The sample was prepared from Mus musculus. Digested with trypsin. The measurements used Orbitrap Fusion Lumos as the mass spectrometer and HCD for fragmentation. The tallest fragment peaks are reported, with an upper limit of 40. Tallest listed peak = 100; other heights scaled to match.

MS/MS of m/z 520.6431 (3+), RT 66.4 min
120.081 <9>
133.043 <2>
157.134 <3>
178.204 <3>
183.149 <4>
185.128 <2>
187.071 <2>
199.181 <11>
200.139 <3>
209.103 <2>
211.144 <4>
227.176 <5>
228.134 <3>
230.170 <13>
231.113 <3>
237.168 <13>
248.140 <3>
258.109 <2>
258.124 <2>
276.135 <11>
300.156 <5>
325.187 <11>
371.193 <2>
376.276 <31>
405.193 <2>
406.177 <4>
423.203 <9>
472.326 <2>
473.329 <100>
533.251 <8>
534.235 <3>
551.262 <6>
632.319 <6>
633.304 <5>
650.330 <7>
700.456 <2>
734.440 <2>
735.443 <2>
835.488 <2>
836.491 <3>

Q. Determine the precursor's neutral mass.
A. 1558.907 Da, the result of (m/z minus 1.00728) times 3.

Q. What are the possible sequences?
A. QFFQVPLNIPK[TMT6plex]
Certainty: 99%
Alternatives: none found

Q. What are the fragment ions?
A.
- 376.276: y1
- 473.329: y2
- 237.168: y2++
- 700.456: y4
- 276.135: b2
- 423.203: b3
- 551.262: b4
- 650.330: b5
- 258.124: b2-H2O
- 405.193: b3-H2O
- 406.177: b3-NH3
- 533.251: b4-H2O
- 534.235: b4-NH3
- 632.319: b5-H2O
- 633.304: b5-NH3
- 248.140: a2
- 183.149: int. PL-CO
- 200.139: int. QV-CO
- 211.144: int. PL
- 228.134: int. QV
- 325.187: int. QVP
- 120.081: imm. F
- 230.170: tag ion